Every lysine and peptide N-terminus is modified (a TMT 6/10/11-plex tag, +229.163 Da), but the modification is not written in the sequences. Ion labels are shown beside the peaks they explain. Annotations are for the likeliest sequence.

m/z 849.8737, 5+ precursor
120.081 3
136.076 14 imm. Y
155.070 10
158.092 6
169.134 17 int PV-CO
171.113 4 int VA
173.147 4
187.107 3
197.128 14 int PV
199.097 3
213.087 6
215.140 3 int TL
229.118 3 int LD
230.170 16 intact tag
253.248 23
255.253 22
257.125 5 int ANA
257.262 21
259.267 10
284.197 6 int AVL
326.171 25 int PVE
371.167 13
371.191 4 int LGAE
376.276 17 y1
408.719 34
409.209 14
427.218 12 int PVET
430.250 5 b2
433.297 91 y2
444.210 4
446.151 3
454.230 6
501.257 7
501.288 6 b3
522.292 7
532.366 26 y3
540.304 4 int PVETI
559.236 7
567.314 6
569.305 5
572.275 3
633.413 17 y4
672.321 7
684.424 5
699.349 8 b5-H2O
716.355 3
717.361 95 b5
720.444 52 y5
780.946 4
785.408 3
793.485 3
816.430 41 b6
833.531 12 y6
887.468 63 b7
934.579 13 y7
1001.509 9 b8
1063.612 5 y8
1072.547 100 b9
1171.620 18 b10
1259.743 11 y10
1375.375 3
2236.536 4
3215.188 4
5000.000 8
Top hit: AEATDVANAVLDGSDAILLGAETLIGLYPVETISTVGK [90%]
Mass error: +5.6 ppm | Bonds covered: 17 of 37 | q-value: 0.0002 | Taxon: Pisum sativum | Neutral mass: 4244.332 Da | Order taken from the database: A1-E2, T4-D5, L11-Y28, P29-V30

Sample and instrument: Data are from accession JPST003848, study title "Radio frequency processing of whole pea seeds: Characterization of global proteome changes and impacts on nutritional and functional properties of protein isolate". Sample source (organism): Lathyrus oleraceus subsp. oleraceus. Proteins were proteolysed with trypsin. The instrument was Q Exactive.